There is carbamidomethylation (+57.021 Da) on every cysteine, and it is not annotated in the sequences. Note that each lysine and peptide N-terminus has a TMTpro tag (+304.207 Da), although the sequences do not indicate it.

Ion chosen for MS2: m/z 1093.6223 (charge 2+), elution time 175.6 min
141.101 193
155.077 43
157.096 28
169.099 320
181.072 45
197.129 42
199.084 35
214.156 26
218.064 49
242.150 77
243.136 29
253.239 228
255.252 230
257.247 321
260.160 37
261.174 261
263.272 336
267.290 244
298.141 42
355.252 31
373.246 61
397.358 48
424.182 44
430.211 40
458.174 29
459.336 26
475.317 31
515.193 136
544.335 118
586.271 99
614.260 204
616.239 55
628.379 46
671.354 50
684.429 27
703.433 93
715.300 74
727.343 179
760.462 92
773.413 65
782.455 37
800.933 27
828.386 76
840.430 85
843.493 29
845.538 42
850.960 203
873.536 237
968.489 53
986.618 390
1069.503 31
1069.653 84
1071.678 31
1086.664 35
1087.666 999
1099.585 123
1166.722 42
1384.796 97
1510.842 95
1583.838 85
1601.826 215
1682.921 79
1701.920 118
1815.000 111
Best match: AVLDGLLTPAECGVLLQL [almost certain, 99%]
Formula: C92[13C]7H169N21[15N]2O29S; Calculated mass: 2185.2353 Da; Precursor error: -2.4 ppm; Backbone bonds with an ion: 10 of 17; Precursor neutral mass: 2185.230 Da; Cleavage: one end was not made by the enzyme
Peak labels:
mz,ion
242.150,y2-H2O
243.136,y2-NH3
260.160,y2
298.141,int PAE
373.246,y3
430.211,int CGVL
475.317,b2
515.193,int PAECG
614.260,int PAECGV
703.433,b4
760.462,b5
845.538,a6
873.536,b6
986.618,b7
1069.653,b8-H2O
1087.666,b8
1099.585,y10
1166.722,b9-H2O
1384.796,b11
1583.838,b13-H2O
1601.826,b13
1682.921,b14-H2O

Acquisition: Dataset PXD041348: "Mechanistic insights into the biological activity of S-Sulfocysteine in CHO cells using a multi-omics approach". Taxonomy: Cricetulus griseus. Recorded for this sample: run type: fraction series; strain: CHO-K1 GS; material: cells; extract: tryptic peptides, high pH reversed-phase fraction; fraction: fraction 3. Digested with trypsin. Instrument of acquisition: timsTOF Pro.